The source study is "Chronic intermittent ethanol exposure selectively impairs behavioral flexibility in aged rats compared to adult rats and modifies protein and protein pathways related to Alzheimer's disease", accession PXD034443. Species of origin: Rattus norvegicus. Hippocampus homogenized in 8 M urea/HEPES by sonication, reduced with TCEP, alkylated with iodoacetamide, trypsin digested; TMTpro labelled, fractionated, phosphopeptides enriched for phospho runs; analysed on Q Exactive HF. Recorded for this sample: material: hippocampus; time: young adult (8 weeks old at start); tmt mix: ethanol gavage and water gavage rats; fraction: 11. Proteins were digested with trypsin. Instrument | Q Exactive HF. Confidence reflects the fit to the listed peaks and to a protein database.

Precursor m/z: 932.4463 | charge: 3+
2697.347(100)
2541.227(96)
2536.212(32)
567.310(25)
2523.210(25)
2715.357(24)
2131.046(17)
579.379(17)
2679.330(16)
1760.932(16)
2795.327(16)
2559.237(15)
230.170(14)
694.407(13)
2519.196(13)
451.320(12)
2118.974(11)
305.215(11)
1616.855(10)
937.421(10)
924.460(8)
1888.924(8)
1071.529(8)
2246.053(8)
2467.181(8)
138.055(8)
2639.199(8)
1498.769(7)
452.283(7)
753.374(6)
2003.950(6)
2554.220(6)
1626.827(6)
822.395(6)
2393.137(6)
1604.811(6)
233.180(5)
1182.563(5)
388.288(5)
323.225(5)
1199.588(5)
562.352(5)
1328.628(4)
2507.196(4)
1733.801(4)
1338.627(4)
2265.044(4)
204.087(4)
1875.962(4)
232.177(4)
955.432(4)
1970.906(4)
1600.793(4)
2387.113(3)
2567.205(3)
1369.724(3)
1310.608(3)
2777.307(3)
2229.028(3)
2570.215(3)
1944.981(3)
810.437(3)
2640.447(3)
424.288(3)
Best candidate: [TMTpro]-FDGES[Phospho]DK[TMTpro]EQFDDDQK[TMTpro], probability 0.99
Modified residues: a TMTpro tag on the N-terminus, phosphorylation on S5, a TMTpro tag on K7 and a TMTpro tag on K15 | Monoisotopic mass: 2794.3156 Da | Mass error: +0.5 ppm | Cleavages seen: 12 of 14 | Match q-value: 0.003 | Protein: Calmodulin-regulated spectrin-associated protein 2 (Camsap2, D4AEC2) | Order taken from the database: G3-E4
Peak labels: 305.215 whole tag | 424.288 a1 | 451.320 y1 | 452.283 b1 | 562.352 y2-NH3 | 567.310 b2 | 579.379 y2 | 694.407 y3 | 753.374 b4 | 822.395 b5-H3PO4 | 924.460 y5 | 937.421 b6-H3PO4 | 1071.529 y6 | 1182.563 y7-NH3 | 1199.588 y7 | 1310.608 y8-H2O | 1328.628 y8 | 1369.724 b7-H3PO4 | 1498.769 b8-H3PO4 | 1626.827 b9-H3PO4 | 1760.932 y9 | 1875.962 y10 | 1888.924 b11-H3PO4 | 1944.981 y11-H3PO4 | 2003.950 b12-H3PO4 | 2118.974 b13-H3PO4 | 2131.046 y13-H3PO4 | 2229.028 y13 | 2246.053 y14-H3PO4 | 2795.327 prec